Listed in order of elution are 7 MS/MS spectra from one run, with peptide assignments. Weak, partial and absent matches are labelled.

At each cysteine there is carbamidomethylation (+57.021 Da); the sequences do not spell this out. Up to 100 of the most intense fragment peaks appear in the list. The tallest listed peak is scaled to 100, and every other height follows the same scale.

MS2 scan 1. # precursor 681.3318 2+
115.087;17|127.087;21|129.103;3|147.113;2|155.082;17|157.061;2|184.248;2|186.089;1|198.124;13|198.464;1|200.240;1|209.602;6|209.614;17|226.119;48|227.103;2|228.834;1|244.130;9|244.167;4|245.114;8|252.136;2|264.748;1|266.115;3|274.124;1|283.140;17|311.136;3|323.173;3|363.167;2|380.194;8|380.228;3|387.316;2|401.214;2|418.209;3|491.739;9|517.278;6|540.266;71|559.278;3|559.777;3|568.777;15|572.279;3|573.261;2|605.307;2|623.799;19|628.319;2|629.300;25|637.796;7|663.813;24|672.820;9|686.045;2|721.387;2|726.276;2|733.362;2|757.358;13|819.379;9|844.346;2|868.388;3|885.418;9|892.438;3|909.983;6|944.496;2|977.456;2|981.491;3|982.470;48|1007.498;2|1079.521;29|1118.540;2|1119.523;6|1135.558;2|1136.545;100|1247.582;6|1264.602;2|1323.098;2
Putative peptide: PQGPPQQGGNRPQ(deam) [0.98]
Elemental formula: C56H88N20O20
Explained intensity: 74%
Backbone bonds with an ion: 10 of 12
Protein match: Basic salivary proline-rich protein 1 (PRB1, P04280)
Position in protein: 240-252
Labelled peaks: {"245.114": "y2", "401.214": "y3", "572.279": "y5", "629.300": "y6", "757.358": "y7", "885.418": "y8", "982.470": "y9", "491.739": "y9^2+", "1079.521": "y10", "540.266": "y10^2+", "1136.545": "y11", "568.777": "y11^2+", "1264.602": "y12", "226.119": "b2", "283.140": "b3", "380.194": "b4", "605.307": "b6", "733.362": "b7", "559.278": "b11^2+", "227.103": "y2-H2O", "868.388": "y8-NH3", "1119.523": "y11-NH3", "1247.582": "y12-NH3", "266.115": "b3-NH3", "363.167": "b4-NH3", "198.124": "a2", "672.820": "precursor-NH3^2+", "127.087": "internal GP-CO", "155.082": "internal GP", "186.089": "internal QG", "252.136": "internal GPP", "323.173": "internal PPQ", "559.777": "b11^2+ 13C"}

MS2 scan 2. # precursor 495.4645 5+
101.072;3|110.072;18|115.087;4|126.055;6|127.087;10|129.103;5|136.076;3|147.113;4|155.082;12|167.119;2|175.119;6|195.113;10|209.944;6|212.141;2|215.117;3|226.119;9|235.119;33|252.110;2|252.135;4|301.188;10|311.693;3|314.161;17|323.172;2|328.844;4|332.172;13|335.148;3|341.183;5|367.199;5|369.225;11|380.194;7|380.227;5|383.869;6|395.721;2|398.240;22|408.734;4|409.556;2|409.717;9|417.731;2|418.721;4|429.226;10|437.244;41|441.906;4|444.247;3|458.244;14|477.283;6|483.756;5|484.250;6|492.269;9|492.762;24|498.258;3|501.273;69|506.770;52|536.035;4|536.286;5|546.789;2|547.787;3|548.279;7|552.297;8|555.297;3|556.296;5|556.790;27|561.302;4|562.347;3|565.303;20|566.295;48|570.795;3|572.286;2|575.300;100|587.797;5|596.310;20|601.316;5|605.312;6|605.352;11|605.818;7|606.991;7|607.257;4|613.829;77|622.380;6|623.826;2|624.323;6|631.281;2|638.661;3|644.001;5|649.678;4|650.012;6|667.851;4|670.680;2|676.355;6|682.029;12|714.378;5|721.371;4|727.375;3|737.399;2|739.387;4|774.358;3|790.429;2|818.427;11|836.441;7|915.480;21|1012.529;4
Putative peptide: HPPPPQGRPQGPPQQGGHPRPPR picked at isotope +1 [0.90]
Elemental formula: C108H166N40O28
Explained intensity: 65%
Backbone bonds with an ion: 16 of 22
Protein match: Salivary acidic proline-rich phosphoprotein 1/2 (PRH1, P02810)
Position in protein: 100-122
Labelled peaks: {"175.119": "y1", "369.225": "y3", "622.380": "y5", "311.693": "y5^2+", "380.227": "y6^2+", "408.734": "y7^2+", "437.244": "y8^2+", "501.273": "y9^2+", "565.303": "y10^2+", "613.829": "y11^2+", "409.556": "y11^3+", "441.906": "y12^3+", "606.991": "y17^3+", "649.678": "y18^3+", "682.029": "y19^3+", "714.378": "y20^3+", "235.119": "b2", "332.172": "b3", "429.226": "b4", "215.117": "b4^2+", "546.789": "b10^2+", "575.300": "b11^2+", "383.869": "b11^3+", "623.826": "b12^2+", "605.352": "y5-NH3", "492.762": "y9-NH3^2+", "556.790": "y10-NH3^2+", "605.312": "y11-NH3^2+", "314.161": "b3-H2O", "566.295": "b11-H2O^2+", "727.375": "b14-H2O^2+", "127.087": "internal GP-CO", "155.082": "internal GP", "167.119": "internal PP-CO", "195.113": "internal PP", "226.119": "internal PQ", "252.110": "internal GGH", "252.135": "internal GPP", "323.172": "internal PPQ", "380.194": "internal PPQG", "101.072": "Imm-Q", "110.072": "Imm-H", "605.818": "y11-NH3^2+ 13C", "624.323": "b12^2+ 13C", "650.012": "y18^3+ 13C"}

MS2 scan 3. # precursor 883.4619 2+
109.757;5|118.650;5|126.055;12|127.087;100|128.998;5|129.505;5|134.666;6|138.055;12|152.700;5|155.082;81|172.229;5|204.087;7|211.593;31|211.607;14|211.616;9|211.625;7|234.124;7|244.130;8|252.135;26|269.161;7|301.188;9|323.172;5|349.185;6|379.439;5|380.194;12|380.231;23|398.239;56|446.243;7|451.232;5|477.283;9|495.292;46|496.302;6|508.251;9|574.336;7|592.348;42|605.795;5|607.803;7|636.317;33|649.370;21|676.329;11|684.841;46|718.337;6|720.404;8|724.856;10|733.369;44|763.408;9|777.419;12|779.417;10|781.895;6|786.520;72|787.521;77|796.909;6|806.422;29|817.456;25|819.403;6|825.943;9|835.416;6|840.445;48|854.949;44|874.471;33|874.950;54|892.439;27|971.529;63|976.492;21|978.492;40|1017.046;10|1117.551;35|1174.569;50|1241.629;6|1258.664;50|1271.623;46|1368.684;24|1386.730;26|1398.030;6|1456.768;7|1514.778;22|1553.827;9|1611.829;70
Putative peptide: GPPQQGGNRPQGPPPPGK [0.99]
Elemental formula: C76H120N26O23
Explained intensity: 65%
Backbone bonds with an ion: 13 of 17
Protein match: Basic salivary proline-rich protein 1 (PRB1, P04280)
Position in protein: 242-259
Labelled peaks: {"301.188": "y3", "398.239": "y4", "495.292": "y5", "592.348": "y6", "649.370": "y7", "777.419": "y8", "874.471": "y9", "1258.664": "y13", "1386.730": "y14", "1514.778": "y15", "1611.829": "y16", "806.422": "y16^2+", "854.949": "y17^2+", "155.082": "b2", "252.135": "b3", "380.194": "b4", "508.251": "b5", "892.439": "b9", "1117.551": "b11", "1174.569": "b12", "1271.623": "b13", "636.317": "b13^2+", "1368.684": "b14", "684.841": "b14^2+", "733.369": "b15^2+", "781.895": "b16^2+", "380.231": "y4-H2O", "1241.629": "y13-NH3", "234.124": "b3-H2O", "676.329": "b14-NH3^2+", "724.856": "b15-NH3^2+", "127.087": "a2", "874.950": "precursor-NH3^2+", "323.172": "internal PPQ", "349.185": "internal GPPP", "446.243": "internal PPPPG", "451.232": "internal PPQQ"}

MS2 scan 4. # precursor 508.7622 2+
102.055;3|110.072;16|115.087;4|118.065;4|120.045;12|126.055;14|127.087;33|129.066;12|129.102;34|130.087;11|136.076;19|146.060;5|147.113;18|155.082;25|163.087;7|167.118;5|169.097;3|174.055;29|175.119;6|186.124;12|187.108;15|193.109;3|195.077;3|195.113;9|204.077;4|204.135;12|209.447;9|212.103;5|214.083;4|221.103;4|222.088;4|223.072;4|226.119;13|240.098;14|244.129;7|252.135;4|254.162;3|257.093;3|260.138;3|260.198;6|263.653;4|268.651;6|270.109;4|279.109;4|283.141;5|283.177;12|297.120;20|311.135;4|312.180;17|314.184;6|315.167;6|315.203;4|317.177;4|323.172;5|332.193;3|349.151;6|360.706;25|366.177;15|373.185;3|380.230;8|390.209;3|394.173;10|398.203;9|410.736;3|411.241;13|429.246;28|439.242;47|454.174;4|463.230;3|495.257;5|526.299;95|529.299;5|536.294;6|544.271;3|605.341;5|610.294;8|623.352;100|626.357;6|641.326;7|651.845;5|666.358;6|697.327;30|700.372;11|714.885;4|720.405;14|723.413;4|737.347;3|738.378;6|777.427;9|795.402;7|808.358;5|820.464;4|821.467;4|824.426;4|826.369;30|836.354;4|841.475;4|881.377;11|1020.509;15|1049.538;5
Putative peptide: (pyro)-QQGPPPPQGK [0.99]
Elemental formula: C45H69N13O14
Explained intensity: 45%
Backbone bonds with an ion: 8 of 9
Protein match: Salivary acidic proline-rich phosphoprotein 1/2 (PRH1, P02810)
Position in protein: 81-90
Labelled peaks: {"147.113": "y1", "204.135": "y2", "332.193": "y3", "429.246": "y4", "526.299": "y5", "263.653": "y5^2+", "623.352": "y6", "312.180": "y6^2+", "720.405": "y7", "360.706": "y7^2+", "777.427": "y8", "240.098": "b2", "297.120": "b3", "394.173": "b4", "129.102": "y1-H2O", "130.087": "y1-NH3", "186.124": "y2-H2O", "187.108": "y2-NH3", "314.184": "y3-H2O", "315.167": "y3-NH3", "222.088": "b2-H2O", "223.072": "b2-NH3", "279.109": "b3-H2O", "212.103": "a2", "366.177": "a4", "252.135": "internal GPP", "283.141": "internal QGP", "323.172": "internal PPQ"}

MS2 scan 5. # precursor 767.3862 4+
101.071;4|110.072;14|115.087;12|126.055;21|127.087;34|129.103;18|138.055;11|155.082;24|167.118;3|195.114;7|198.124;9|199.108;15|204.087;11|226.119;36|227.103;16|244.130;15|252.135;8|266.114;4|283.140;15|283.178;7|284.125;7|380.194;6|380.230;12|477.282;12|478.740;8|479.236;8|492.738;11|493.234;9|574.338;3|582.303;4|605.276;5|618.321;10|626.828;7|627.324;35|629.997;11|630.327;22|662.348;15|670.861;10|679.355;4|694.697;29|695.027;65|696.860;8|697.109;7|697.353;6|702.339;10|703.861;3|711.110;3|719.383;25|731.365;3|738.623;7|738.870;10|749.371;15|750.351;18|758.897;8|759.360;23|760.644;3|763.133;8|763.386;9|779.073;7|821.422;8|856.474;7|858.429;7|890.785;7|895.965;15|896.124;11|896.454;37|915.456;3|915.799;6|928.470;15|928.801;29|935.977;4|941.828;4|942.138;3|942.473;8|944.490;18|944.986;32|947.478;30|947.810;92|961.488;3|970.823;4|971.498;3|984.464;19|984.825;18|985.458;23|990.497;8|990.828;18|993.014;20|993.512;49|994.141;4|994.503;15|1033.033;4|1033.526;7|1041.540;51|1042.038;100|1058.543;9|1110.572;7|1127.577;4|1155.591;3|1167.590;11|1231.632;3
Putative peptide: PQGPPQQGGHPPPPQ(deam)GRPQGPPQQGGHPRP [0.30]; else PQGPPQQGGHPPPPQGRPQ(deam)GPPQQGGHPRP [0.30]; else PQGPPQQGGHPPPPQGRPQGPPQQ(deam)GGHPRP [0.25]
Protein match: Salivary acidic proline-rich phosphoprotein 1/2 (PRH1, P02810)
Position in protein: 91-120
Labelled peaks (top candidate): {"1127.577": "y11", "896.454": "y17^2+", "944.986": "y18^2+", "630.327": "y18^3+", "993.512": "y19^2+", "1042.038": "y20^2+", "695.027": "y20^3+", "1110.572": "y21^2+", "1167.590": "y23^2+", "1231.632": "y24^2+", "821.422": "y24^3+", "928.801": "y27^3+", "947.810": "y28^3+", "711.110": "y28^4+", "990.497": "y29^3+", "226.119": "b2", "283.140": "b3", "380.194": "b4", "984.464": "b10", "492.738": "b10^2+", "731.365": "y7-NH3", "478.740": "y9-NH3^2+", "1033.526": "y20-NH3^2+", "266.114": "b3-NH3", "961.488": "b19-H2O^2+", "198.124": "a2", "763.133": "precursor-NH3^4+", "127.087": "internal GP-CO", "155.082": "internal GP", "167.118": "internal PP-CO", "195.114": "internal PP", "199.108": "internal PQ(deam)-CO", "227.103": "internal PQ(deam)", "252.135": "internal GPP", "284.125": "internal PQ(deam)G", "101.071": "Imm-Q", "110.072": "Imm-H", "763.386": "precursor-NH3^4+ 13C", "990.828": "y29^3+ 13C"}

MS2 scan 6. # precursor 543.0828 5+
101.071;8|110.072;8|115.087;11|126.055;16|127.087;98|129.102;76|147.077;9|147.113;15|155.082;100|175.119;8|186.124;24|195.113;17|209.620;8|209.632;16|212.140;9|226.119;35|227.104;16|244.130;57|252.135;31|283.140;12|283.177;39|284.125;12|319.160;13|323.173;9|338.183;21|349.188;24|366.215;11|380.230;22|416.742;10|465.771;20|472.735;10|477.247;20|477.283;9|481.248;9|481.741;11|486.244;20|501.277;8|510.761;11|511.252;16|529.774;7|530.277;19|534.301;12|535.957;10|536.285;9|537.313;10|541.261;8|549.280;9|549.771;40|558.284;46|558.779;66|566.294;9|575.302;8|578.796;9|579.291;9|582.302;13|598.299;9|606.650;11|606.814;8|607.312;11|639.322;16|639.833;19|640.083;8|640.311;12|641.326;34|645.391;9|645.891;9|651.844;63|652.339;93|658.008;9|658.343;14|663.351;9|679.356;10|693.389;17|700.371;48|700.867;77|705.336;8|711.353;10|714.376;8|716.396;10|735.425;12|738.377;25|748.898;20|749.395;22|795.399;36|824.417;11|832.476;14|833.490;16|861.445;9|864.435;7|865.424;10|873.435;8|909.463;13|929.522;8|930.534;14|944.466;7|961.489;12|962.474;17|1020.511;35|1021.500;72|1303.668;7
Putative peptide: PPQQGGNRPQGPPPPGKPQGPPPQGDK picked at isotope +1 [0.65]; else PPQQGGNRPQGPPPPGKPQ(deam)GPPPQGDK [0.20]
Protein match: Basic salivary proline-rich protein 1 (PRB1, P04280)
Position in protein: 243-269
Labelled peaks (top candidate): {"147.113": "y1", "319.160": "y3", "641.326": "y6", "738.377": "y7", "795.399": "y8", "1020.511": "y10", "510.761": "y10^2+", "651.844": "y13^2+", "700.371": "y14^2+", "748.898": "y15^2+", "195.113": "b2", "323.173": "b3", "658.343": "b20^3+", "129.102": "y1-H2O", "244.130": "y2-H2O", "566.294": "y11-NH3^2+", "252.135": "internal GPP", "283.140": "internal PQG", "283.177": "internal PGK", "349.188": "internal GPPP", "380.230": "internal PPGK", "477.247": "internal PQGPP", "477.283": "internal PPPGK", "101.071": "Imm-Q", "700.867": "y14^2+ 13C", "749.395": "y15^2+ 13C"}

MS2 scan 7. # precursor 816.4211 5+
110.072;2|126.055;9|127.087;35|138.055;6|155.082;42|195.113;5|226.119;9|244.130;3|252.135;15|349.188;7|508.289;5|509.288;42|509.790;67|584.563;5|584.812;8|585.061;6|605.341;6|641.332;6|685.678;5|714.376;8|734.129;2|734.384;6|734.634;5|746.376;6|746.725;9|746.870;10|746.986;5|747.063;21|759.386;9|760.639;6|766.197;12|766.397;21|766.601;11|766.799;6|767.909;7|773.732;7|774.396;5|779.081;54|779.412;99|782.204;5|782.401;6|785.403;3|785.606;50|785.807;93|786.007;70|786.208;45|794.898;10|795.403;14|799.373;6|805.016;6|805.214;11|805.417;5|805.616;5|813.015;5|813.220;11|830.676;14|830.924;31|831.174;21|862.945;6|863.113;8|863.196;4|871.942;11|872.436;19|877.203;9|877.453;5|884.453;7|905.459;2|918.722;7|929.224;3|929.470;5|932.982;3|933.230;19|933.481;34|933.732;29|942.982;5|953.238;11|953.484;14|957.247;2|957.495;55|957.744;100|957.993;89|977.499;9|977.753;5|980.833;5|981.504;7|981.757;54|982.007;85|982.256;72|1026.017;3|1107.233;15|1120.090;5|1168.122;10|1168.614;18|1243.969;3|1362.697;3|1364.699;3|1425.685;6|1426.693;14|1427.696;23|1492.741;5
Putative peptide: GPPPPQGKPQGPPQQGGHPPPPQGRPQGPPQ(deam)QGGHPRPPR [0.15]; else GPPPPQGKPQGPPQQGGHPPPPQGRPQ(deam)GPPQQGGHPRPPR [0.10]; else GPPPPQGKPQGPPQQGGHPPPPQGRPQGPPQQ(deam)GGHPRPPR [0.10]; else GPPPPQGKPQGPPQQGGHPPPPQ(deam)GRPQGPPQQGGHPRPPR [0.10]
Labelled peaks (top candidate): {"1120.090": "y21^2+", "747.063": "y21^3+", "1168.614": "y22^2+", "779.412": "y22^3+", "863.113": "y25^3+", "980.833": "y28^3+", "1243.969": "y36^3+", "766.197": "y37^5+", "785.606": "y38^5+", "805.016": "y39^5+", "155.082": "b2", "252.135": "b3", "349.188": "b4", "871.942": "b18^2+", "1107.233": "b34^3+", "1364.699": "y13-NH3", "1492.741": "y14-NH3", "746.870": "y14-NH3^2+", "795.403": "y15-NH3^2+", "766.397": "b16-NH3^2+", "794.898": "b17-NH3^2+", "862.945": "b18-H2O^2+", "127.087": "a2", "813.015": "precursor-NH3^5+", "508.289": "internal PPQGK", "605.341": "internal PPPQGK", "110.072": "Imm-H", "785.807": "y38^5+ 13C", "786.007": "y38^5+ 13C2", "786.208": "y38^5+ 13C3", "805.214": "y39^5+ 13C", "805.417": "y39^5+ 13C2", "805.616": "y39^5+ 13C3", "813.220": "precursor-NH3^5+ 13C", "872.436": "b18^2+ 13C"}

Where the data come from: Sample source (organism): Homo sapiens. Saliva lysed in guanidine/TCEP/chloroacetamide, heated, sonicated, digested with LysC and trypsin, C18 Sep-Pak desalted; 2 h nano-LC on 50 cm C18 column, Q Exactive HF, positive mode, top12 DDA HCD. Recorded for this sample: material: stimulated saliva; extract: LysC and trypsin digest; method: nano-LC C18 reversed phase, Q Exactive HF, top12 DDA HCD. The data were collected using HCD fragmentation.